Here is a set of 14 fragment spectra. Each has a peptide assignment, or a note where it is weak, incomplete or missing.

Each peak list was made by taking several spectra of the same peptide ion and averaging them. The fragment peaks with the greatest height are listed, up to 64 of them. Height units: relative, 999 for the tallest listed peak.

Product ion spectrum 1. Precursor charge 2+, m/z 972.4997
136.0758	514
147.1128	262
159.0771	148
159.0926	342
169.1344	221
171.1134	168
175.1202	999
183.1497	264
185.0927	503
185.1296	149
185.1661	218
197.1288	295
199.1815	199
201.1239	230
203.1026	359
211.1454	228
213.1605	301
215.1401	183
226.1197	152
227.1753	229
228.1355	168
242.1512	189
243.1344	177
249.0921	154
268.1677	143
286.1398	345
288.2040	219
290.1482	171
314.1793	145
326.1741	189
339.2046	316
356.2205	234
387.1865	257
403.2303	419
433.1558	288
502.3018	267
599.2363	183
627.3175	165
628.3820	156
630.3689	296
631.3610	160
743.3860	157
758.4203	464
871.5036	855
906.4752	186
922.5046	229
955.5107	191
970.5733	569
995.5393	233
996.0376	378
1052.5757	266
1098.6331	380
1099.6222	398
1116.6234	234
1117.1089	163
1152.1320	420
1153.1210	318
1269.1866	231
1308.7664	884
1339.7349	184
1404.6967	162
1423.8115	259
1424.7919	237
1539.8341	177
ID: TTTTDDPLQ[+0.9840]VLQQVLDR - 0.99
Interpreted peaks: {"y1": 175.1202, "y7": 871.5036, "y8": 970.5733, "b2-H2O": 185.0927, "y6": 758.4203, "y3": 403.2303, "y9": 1099.6222, "b2": 203.1026, "b3-H2O": 286.1398, "y5": 630.3689, "int TTDD": 433.1558, "y4": 502.3018, "b4-H2O": 387.1865, "y12": 1424.7919, "int DPL": 326.1741, "y13": 1539.8341, "y2": 290.1482}

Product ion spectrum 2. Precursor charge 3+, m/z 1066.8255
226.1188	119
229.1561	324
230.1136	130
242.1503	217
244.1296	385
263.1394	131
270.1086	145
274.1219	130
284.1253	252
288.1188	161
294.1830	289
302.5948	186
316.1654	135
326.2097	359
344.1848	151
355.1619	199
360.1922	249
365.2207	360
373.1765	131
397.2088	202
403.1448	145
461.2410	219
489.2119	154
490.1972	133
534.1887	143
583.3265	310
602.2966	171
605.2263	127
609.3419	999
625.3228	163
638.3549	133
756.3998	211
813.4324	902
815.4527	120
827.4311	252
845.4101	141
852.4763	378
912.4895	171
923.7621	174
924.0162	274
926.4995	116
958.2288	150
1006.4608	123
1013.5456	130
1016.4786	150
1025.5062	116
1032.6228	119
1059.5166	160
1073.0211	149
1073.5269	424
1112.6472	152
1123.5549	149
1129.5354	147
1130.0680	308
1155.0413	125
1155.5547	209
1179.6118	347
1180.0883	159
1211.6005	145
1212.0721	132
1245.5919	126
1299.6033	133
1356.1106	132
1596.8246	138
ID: PGGYNLIVAAM[+15.9949]DIADYPC[+305.0682]TVGFPFAFK - 0.90
Interpreted peaks: {"y5": 609.3419, "y7": 813.4324, "y3": 365.2207, "y2": 294.1830, "int VAA": 242.1503, "y6": 756.3998, "y8": 912.4895, "b6": 602.2966, "b5": 489.2119, "int PFA": 316.1654, "y9": 1013.5456}

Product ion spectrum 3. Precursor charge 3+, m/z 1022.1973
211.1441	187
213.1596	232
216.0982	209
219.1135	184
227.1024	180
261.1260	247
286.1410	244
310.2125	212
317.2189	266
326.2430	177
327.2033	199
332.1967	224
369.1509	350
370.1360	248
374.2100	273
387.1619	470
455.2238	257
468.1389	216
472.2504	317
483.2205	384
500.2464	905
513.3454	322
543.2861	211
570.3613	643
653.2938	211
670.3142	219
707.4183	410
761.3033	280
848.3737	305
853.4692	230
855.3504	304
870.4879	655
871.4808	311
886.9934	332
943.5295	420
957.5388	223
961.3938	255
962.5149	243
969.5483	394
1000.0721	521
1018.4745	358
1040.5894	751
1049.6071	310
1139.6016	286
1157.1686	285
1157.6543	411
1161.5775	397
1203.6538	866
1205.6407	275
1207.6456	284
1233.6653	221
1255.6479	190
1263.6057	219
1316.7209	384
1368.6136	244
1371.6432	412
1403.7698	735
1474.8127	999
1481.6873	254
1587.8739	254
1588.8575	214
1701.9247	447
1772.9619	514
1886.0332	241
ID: ANSNIC[+47.9847]TSQVLLANIASLYAVYHGPVGLK - 0.99
Interpreted peaks: {"y14": 1474.8127, "b5": 500.2464, "y11": 1203.6538, "y10": 1040.5894, "y13": 1403.7698, "y8": 870.4879, "y6": 570.3613, "y19++": 1000.0721, "y17": 1772.9619, "b4": 387.1619, "y16": 1701.9247, "y18++": 943.5295, "y22++ isotope": 1157.6543, "y7": 707.4183, "y9": 969.5483, "b5-NH3": 483.2205, "y12": 1316.7209, "b4-H2O": 369.1509, "y17++": 886.9934, "y5": 513.3454, "a5": 472.2504, "y8 isotope": 871.4808, "y20++": 1049.6071, "y22++": 1157.1686, "y3": 317.2189, "y15": 1587.8739, "b4-NH3": 370.1360, "y18": 1886.0332, "int VL": 213.1596, "y8-NH3": 853.4692, "int C[+47.9847]TSQ": 468.1389, "y15 isotope": 1588.8575, "int SQ": 216.0982, "int VLL": 326.2430}

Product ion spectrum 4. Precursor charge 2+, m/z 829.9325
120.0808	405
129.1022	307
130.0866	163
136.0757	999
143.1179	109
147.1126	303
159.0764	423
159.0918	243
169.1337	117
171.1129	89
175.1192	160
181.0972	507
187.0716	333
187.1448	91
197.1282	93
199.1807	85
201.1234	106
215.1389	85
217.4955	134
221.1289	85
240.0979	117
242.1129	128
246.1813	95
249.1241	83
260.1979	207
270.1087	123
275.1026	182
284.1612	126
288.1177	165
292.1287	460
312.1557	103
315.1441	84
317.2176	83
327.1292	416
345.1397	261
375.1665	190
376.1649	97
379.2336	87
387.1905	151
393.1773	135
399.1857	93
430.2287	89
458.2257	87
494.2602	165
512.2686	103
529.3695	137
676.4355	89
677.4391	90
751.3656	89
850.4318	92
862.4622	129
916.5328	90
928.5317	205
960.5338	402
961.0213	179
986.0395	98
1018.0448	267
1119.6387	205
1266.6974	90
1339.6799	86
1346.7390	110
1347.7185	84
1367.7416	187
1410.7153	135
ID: YQTFWQQ[+0.9840]FGLVLK - 0.70; YQTFWQ[+0.9840]QFGLVLK - 0.30
Interpreted peaks for the first candidate: {"Imm-Y": 136.0757, "b2": 292.1287, "Imm-F": 120.0808, "y1-H2O": 129.1022, "y1": 147.1126, "Imm-W": 159.0918, "y2": 260.1979, "y9": 1119.6387, "b3-H2O": 375.1665, "y11": 1367.7416, "b2-NH3": 275.1026, "y1-NH3": 130.0866, "y5": 529.3695, "b3": 393.1773, "b3-H2O isotope": 376.1649, "y10": 1266.6974, "y8-NH3": 916.5328, "y6": 676.4355}

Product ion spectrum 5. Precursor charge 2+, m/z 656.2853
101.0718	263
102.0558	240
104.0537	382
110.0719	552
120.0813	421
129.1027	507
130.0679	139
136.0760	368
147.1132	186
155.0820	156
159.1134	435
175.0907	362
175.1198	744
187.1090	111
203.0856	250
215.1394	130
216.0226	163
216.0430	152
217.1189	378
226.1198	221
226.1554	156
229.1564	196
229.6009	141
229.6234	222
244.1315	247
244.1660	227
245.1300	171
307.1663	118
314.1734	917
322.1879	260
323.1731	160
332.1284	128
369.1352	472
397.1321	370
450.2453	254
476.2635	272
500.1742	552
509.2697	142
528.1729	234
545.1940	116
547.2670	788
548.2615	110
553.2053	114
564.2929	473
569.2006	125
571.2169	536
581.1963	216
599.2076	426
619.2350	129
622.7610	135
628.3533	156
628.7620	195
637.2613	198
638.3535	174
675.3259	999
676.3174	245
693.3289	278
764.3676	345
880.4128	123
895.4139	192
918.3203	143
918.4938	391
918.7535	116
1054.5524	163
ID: SVGE[+43.9898]MAENQFR - 0.99
Interpreted peaks: {"y5-H2O": 675.3259, "y4-NH3": 547.2670, "y1": 175.1198, "y4": 564.2929, "a2": 159.1134, "Imm-F": 120.0813, "Imm-M": 104.0537, "y6": 764.3676, "y5": 693.3289, "Imm-Q": 101.0718, "y2": 322.1879, "y3": 450.2453, "b3": 244.1315, "y5-NH3": 676.3174, "Imm-E": 102.0558, "b3-H2O": 226.1198, "y7": 895.4139, "b6": 619.2350, "int MAE": 332.1284, "b2": 187.1090, "y4-NH3 isotope": 548.2615}

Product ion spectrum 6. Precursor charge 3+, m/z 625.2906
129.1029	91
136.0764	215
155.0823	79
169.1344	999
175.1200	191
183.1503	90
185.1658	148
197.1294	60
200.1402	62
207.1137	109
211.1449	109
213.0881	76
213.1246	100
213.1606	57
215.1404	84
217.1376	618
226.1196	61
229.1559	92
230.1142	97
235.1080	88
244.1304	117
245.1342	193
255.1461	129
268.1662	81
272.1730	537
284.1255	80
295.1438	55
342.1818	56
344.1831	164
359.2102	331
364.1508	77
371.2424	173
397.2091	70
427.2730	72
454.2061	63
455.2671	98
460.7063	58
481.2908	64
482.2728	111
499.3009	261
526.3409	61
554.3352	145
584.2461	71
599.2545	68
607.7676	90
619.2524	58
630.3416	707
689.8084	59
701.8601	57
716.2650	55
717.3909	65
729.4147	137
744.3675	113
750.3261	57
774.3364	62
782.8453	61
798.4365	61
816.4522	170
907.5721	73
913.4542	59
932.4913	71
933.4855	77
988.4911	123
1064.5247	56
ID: LMTEFNY[+44.9851]NSVMQVPR - 0.99
Interpreted peaks: {"int VP-CO": 169.1344, "y5": 630.3416, "a2": 217.1376, "y2": 272.1730, "y4": 499.3009, "Imm-Y": 136.0764, "b2": 245.1342, "y1": 175.1200, "y3": 371.2424, "y7": 816.4522, "y6": 729.4147, "y2-NH3": 255.1461, "y4-NH3": 482.2728, "y4-H2O": 481.2908, "y7-H2O": 798.4365, "int VP": 197.1294, "y8-NH3": 913.4542}

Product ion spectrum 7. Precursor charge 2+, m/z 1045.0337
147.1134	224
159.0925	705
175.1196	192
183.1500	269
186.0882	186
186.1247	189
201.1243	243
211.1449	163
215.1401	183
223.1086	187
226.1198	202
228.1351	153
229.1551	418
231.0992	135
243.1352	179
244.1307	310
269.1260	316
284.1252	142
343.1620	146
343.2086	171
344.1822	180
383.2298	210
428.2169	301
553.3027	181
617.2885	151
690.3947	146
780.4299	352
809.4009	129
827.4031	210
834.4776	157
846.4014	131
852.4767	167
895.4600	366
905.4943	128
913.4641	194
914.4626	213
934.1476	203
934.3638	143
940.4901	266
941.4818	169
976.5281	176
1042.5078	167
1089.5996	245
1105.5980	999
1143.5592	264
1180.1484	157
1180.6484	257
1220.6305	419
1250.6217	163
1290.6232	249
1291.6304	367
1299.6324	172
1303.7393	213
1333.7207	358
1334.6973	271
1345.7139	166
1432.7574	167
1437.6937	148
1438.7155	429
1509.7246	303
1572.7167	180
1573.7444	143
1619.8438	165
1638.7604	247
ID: QDVQWVIDPLDGTTNFIK - 0.90
Interpreted peaks: {"y10": 1105.5980, "Imm-W": 159.0925, "y11": 1220.6305, "b11-H2O": 1291.6304, "y8": 895.4600, "y12": 1333.7207, "y7": 780.4299, "y1": 147.1134, "y10++": 553.3027, "y13": 1432.7574, "b3": 343.1620}

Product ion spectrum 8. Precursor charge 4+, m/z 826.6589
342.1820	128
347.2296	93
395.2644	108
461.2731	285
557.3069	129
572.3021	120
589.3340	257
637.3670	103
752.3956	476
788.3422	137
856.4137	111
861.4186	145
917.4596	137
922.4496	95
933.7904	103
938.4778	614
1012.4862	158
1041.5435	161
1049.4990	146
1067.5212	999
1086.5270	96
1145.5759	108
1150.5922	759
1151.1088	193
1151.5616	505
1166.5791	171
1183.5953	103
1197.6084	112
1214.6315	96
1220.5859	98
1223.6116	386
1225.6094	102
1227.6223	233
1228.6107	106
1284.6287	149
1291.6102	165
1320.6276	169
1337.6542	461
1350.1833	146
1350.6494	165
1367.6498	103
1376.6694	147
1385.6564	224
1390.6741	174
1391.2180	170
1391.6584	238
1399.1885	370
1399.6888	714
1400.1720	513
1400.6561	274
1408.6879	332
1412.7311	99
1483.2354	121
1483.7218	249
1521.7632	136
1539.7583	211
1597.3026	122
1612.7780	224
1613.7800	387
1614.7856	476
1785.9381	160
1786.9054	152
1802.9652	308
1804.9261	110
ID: PTC[+57.0215]VNNVETLC[+57.0215]NVPAILANGVEWYQNISK - 0.90
Interpreted peaks: {"y8": 1067.5212, "y7": 938.4778, "y6": 752.3956, "y11": 1337.6542, "y10": 1223.6116, "y12": 1408.6879, "y16": 1802.9652, "y4": 461.2731, "y5": 589.3340, "y12-NH3": 1391.6584, "y12-H2O": 1390.6741, "y9": 1166.5791, "y11-NH3": 1320.6276, "y16-NH3": 1785.9381, "y8-H2O": 1049.4990, "y13": 1521.7632, "int ANGV": 342.1820, "y5-NH3": 572.3021, "int PAIL": 395.2644, "y3": 347.2296}

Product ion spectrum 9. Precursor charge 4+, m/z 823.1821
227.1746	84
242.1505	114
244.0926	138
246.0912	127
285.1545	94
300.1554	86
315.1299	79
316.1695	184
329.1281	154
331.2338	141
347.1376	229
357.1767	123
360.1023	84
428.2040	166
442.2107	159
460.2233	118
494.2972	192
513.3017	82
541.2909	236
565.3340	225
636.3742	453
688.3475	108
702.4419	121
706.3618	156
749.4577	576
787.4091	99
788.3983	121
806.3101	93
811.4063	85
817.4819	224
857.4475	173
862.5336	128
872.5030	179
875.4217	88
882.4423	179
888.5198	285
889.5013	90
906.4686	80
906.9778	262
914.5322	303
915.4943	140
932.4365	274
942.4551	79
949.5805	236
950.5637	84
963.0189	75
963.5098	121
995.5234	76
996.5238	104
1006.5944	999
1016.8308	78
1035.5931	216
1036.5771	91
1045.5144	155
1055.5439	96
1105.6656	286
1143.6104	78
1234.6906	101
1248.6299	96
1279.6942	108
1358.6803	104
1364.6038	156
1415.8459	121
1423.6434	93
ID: FIFTVNVMNTIVFVEDDAEVGSLIAAYLAK - 0.90
Interpreted peaks: {"y10": 1006.5944, "y7": 749.4577, "y6": 636.3742, "y11": 1105.6656, "y9": 949.5805, "int MNT": 347.1376, "y5": 565.3340, "y4": 494.2972, "y17++": 882.4423, "int MNT-H2O": 329.1281, "y3": 331.2338, "y8": 862.5336, "int AEVG": 357.1767, "int MNTI": 460.2233, "y19-H2O++": 996.5238, "y12": 1234.6906, "int AEV": 300.1554, "int EDD": 360.1023}

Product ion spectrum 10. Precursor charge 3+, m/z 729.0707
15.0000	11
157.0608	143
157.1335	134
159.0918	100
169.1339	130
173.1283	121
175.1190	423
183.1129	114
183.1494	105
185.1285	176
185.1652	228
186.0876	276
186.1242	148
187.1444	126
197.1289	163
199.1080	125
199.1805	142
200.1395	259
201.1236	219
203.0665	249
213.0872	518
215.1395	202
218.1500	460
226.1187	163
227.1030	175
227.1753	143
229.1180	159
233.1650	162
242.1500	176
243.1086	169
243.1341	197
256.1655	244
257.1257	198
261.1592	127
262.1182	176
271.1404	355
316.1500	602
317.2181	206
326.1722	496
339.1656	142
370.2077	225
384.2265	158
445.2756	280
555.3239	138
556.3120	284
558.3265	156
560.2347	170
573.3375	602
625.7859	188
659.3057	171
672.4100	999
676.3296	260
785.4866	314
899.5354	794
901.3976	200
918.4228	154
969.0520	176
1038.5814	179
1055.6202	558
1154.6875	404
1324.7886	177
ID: SDLFNVNAGIVK[+27.9949]NLVQQVAK - 0.99
Interpreted peaks: {"y6": 672.4100, "y8": 899.5354, "b3": 316.1500, "y5": 573.3375, "y9": 1055.6202, "y2": 218.1500, "y10": 1154.6875, "int K[+27.9949]N": 271.1404, "y7": 785.4866, "y5-NH3": 556.3120, "y4": 445.2756, "int NA": 186.0876, "b6": 676.3296, "y2-H2O": 200.1395, "b2": 203.0665, "int VK[+27.9949]": 256.1655, "int VK[+27.9949]N": 370.2077, "y2-NH3": 201.1236, "y3": 317.2181, "b9-NH3": 901.3976, "int QQ": 257.1257, "y12": 1324.7886, "int AGI": 242.1500, "int FN": 262.1182, "b6-NH3": 659.3057, "b5-NH3": 560.2347, "int NAG": 243.1086, "int LF-CO": 233.1650, "int DL": 229.1180, "int K[+27.9949]NL": 384.2265, "b9": 918.4228, "int LF": 261.1592}

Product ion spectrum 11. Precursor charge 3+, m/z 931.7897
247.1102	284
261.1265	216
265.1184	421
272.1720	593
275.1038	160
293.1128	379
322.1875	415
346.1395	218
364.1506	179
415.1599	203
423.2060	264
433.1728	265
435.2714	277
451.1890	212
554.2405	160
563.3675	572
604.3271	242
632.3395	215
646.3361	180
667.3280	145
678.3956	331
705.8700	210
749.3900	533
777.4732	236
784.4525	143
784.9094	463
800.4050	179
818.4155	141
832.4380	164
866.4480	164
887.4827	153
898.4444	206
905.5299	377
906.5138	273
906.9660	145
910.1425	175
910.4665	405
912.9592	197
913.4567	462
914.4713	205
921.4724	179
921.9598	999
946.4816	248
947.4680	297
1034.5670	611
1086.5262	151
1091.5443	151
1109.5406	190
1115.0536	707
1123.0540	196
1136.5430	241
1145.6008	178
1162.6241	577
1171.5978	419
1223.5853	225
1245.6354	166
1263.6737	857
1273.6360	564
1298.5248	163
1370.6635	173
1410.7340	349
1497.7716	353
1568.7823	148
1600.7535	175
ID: VM[+15.9949]GFIGGTSDR[+0.9840]PAPISDKEVDAIMNR - 0.90
Interpreted peaks: {"precursor-CH4SO+++": 910.4665, "y8": 947.4680, "b2": 247.1102, "a4": 423.2060, "y5": 604.3271, "b4": 451.1890, "y16-NH3++": 898.4444, "y7-H2O": 800.4050, "y23++": 1245.6354, "b21-H2O++": 1086.5262, "y16++": 906.9660, "y7": 818.4155}

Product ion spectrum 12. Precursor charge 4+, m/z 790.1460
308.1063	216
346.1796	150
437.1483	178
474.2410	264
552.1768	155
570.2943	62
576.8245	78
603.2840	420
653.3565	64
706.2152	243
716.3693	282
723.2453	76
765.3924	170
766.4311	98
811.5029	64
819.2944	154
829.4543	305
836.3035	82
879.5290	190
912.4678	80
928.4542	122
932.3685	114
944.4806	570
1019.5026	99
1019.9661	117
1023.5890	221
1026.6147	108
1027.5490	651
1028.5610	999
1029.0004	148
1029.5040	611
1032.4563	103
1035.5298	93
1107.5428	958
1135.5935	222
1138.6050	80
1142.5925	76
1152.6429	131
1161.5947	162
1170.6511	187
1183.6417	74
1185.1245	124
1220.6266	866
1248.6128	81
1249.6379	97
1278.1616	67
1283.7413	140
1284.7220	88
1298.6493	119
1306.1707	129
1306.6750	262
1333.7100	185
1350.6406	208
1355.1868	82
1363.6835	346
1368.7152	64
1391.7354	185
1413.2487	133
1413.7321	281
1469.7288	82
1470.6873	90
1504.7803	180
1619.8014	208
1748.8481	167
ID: ASFGGQIITVKC[+57.0215]FEDNGLLYDLLEQNGR - 0.90
Interpreted peaks: {"y9": 1107.5428, "y10": 1220.6266, "y27+++": 1029.5040, "y8": 944.4806, "y5": 603.2840, "y7": 829.4543, "y6": 716.3693, "y4": 474.2410, "int C[+57.0215]F": 308.1063, "y14": 1619.8014, "y11": 1333.7100, "y13": 1504.7803, "int C[+57.0215]FE": 437.1483, "y15": 1748.8481, "int C[+57.0215]FED": 552.1768, "y3": 346.1796, "y17-NH3++": 1019.9661}

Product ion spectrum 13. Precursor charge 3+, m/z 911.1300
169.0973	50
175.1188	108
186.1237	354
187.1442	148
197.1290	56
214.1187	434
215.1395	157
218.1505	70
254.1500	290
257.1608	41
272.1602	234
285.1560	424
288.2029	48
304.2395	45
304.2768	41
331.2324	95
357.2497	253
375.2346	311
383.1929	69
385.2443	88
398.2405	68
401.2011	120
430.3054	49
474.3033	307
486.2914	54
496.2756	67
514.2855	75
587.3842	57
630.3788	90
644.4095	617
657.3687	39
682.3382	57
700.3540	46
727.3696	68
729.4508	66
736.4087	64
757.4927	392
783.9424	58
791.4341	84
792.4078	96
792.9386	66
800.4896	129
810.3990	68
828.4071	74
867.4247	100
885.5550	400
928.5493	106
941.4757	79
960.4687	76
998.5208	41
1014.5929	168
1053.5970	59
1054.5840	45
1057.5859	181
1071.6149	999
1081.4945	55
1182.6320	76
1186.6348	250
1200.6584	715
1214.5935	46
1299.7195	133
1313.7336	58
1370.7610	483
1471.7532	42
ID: NKELM[+15.9949]DNMRNVALEEQAVEAVLAK - 0.75; NKELMDNM[+15.9949]RNVALEEQAVEAVLAK - 0.20
Interpreted peaks for the first candidate: {"y13": 1370.7610, "y11": 1186.6348, "y10": 1057.5859, "y12": 1299.7195, "y8": 800.4896, "y9": 928.5493, "y3": 331.2324, "y6": 630.3788, "y2": 218.1505, "y7": 729.4508, "y4": 430.3054}

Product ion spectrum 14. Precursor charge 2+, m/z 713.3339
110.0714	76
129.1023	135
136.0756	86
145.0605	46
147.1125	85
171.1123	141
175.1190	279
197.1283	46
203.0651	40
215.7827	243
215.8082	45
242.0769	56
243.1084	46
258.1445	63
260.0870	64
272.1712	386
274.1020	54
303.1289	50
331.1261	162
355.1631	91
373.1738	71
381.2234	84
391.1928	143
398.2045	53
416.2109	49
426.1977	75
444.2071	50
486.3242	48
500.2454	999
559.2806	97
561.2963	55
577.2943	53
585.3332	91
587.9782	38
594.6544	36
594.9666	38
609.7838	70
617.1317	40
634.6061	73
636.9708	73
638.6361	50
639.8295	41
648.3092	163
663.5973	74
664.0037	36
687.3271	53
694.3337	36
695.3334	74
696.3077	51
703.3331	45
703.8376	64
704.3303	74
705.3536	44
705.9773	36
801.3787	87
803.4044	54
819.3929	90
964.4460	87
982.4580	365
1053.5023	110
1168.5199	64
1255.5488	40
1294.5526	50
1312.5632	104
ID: IGSDAYNQ[+15.9949]GLSER - 0.99
Interpreted peaks: {"y8": 982.4580, "y1": 175.1190, "int GSDA": 331.1261, "y3": 391.1928, "b2": 171.1123, "y9": 1053.5023, "y12": 1312.5632, "b4-H2O": 355.1631, "y7": 819.3929, "y7-H2O": 801.3787, "y8-H2O": 964.4460, "Imm-Y": 136.0756, "b5-H2O": 426.1977, "precursor-H2O++": 704.3303, "b4": 373.1738, "int GSD": 260.0870, "y10": 1168.5199, "b3": 258.1445, "int GSD-H2O": 242.0769, "y5": 561.2963, "int SDA": 274.1020, "b5": 444.2071, "y12-H2O": 1294.5526, "a5": 416.2109, "y6": 705.3536, "y11": 1255.5488}

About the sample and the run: Organism: Escherichia coli. The fragmentation method was HCD.